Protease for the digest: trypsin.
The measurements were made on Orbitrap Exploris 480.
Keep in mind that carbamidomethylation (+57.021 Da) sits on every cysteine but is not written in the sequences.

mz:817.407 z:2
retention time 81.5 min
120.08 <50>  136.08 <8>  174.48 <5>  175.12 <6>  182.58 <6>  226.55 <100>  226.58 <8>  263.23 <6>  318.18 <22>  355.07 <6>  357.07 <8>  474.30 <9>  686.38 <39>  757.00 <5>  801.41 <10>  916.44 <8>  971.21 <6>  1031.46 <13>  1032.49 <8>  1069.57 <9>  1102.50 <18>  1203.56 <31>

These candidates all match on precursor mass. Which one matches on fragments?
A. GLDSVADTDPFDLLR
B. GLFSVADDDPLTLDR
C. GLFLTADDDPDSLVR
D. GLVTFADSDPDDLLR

Final answer: C, GLFLTADDDPDSLVR.

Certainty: secure, 99%
Peak assignments:
- 120.08: imm F
- 175.12: y1
- 318.18: b3
- 474.30: y4
- 686.38: y6
- 801.41: y7
- 916.44: y8
- 1031.46: y9
- 1102.50: y10
- 1203.56: y11